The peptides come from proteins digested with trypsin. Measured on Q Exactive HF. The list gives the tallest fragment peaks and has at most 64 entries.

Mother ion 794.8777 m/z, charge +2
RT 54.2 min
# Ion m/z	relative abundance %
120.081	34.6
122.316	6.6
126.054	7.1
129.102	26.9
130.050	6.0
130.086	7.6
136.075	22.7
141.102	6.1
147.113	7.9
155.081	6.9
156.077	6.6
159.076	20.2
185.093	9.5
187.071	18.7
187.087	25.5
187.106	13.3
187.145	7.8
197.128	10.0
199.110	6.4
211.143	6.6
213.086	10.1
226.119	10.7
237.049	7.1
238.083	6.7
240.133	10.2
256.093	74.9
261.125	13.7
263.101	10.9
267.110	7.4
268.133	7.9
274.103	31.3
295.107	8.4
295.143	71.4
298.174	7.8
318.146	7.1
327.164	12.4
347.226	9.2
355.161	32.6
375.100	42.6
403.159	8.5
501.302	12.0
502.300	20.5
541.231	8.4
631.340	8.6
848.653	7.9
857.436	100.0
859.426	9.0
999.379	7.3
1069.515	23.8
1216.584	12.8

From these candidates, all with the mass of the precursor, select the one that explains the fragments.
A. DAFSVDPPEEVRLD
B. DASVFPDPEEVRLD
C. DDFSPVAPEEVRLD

The answer is B.

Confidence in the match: 99%
Ion assignments: 120.08: F immonium; 159.08: a2; 185.09: internal-PD-CO; 187.07: b2; 187.11: internal-SV; 213.09: internal-PD; 256.09: b3-H2O; 274.10: b3; 355.16: b4-H2O; 502.30: y4; 631.34: y5; 857.44: y7; 1069.52: y9; 1216.58: y10